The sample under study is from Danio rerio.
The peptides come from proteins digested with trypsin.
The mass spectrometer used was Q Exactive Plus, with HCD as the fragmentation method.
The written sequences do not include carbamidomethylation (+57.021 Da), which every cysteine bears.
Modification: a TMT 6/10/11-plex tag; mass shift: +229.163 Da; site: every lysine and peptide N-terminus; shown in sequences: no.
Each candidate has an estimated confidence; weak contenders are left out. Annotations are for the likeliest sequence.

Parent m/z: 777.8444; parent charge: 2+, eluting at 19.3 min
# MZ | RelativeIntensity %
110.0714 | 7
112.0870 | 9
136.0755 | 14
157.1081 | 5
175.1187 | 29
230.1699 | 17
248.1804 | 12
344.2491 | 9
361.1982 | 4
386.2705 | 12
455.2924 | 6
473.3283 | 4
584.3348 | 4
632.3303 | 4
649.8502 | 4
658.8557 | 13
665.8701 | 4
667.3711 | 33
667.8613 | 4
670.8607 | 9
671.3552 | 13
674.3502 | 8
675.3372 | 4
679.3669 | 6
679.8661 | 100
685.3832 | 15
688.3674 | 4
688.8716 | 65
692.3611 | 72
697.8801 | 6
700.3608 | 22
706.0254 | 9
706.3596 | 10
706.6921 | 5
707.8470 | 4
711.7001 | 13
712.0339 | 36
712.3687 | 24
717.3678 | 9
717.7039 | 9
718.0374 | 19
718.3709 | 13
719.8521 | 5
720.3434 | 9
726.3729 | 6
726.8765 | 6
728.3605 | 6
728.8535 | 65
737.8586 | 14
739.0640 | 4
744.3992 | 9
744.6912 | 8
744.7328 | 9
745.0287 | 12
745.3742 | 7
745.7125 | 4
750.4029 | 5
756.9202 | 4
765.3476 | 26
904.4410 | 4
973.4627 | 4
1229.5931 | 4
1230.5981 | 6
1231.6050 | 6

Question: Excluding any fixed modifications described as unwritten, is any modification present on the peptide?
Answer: Yes, the peptide is modified: phosphorylation on S2 and phosphorylation on T4.

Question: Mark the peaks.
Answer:
mz,ion
110.0714,Imm-H
112.0870,Imm-R-NH3
157.1081,y1-H2O
175.1187,y1
230.1699,whole tag
361.1982,y2
386.2705,b1
455.2924,b2-H3PO4
584.3348,b3-H3PO4
675.3372,y5-NH3
692.3611,y5
728.8535,precursor-H3PO4^2+
765.3476,b4-H3PO4
904.4410,y7-H3PO4

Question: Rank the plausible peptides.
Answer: RS[Phospho]ET[Phospho]PPHWR
Posterior probability: 0.99